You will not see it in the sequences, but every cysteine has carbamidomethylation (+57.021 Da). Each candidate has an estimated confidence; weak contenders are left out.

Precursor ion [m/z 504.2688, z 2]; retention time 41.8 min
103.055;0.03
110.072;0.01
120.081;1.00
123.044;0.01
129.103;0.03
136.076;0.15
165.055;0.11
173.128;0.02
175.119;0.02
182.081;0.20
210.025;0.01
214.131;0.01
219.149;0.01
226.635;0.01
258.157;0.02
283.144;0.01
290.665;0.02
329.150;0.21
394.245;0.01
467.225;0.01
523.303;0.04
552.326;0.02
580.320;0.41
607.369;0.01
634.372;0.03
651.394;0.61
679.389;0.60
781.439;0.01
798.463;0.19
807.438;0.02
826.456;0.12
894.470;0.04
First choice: RTPPAGVFY
Match confidence: confident
Modifications: none; Elemental formula: C48H70N12O12; Calculated mass: 1006.5236 Da; Cleavages seen: 6 of 8; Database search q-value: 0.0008; Order not fixed by the main ion series: R1-T2
Labelled peaks:
* 182.081 = y1 +Y
* 329.150 = y2 +F
* 258.157 = b2 +RT
* 226.635 = b4 2+ +PP
* 523.303 = b5 +A
* 580.320 = b6 +G
* 290.665 = b6 2+
* 679.389 = b7 +V
* 826.456 = b8 +F
* 552.326 = a6
* 651.394 = a7
* 798.463 = a8
* 120.081 = immonium F
* 136.076 = immonium Y

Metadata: Proteins were digested with trypsin. Instrument = Q Exactive; fragmentation = HCD.